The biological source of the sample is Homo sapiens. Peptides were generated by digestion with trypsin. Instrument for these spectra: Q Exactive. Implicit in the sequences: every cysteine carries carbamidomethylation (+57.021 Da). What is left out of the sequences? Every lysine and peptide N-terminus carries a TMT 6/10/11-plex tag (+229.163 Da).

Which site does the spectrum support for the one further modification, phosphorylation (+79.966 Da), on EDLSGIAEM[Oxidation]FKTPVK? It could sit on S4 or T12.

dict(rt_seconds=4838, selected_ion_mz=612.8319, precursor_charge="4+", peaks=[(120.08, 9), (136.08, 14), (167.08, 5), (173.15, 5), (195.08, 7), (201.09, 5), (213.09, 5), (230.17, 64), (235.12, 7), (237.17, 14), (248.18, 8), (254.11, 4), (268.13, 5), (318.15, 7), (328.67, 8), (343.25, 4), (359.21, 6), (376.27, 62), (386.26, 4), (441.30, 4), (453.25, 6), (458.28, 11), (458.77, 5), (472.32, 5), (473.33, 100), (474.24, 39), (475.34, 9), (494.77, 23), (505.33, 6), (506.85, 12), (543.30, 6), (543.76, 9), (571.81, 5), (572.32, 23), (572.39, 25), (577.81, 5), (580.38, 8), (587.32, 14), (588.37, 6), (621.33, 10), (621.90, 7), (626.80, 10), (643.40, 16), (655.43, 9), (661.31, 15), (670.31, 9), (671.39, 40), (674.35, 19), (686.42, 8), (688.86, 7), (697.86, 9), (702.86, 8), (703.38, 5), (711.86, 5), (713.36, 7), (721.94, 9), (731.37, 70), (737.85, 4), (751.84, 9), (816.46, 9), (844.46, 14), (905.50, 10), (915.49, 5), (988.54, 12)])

For b4 at 674.35, b5 at 731.37 and b6 at 844.46, T12 gives a match and placement on S4 gives none. It sits on T12: EDLSGIAEM[Oxidation]FKT[Phospho]PVK.

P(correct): 99%
Ions assigned:
- y1 +K, 376.27
- y2 +V, 475.34
- y3 +P, 572.39
- y12 3+, 621.33
- b1 +E, 359.21
- b2 +D, 474.24
- b3 +L, 587.32
- b4 +S, 674.35
- b5 +G, 731.37
- b6 +I, 844.46
- b7 +A, 915.49
- y4-H3PO4, 655.43
- y5-H3PO4 2+, 506.85
- y6-H3PO4 2+, 580.38
- b5-H2O, 713.36
- a5, 703.38
- a6, 816.46
- immonium F, 120.08
- tag ion, 230.17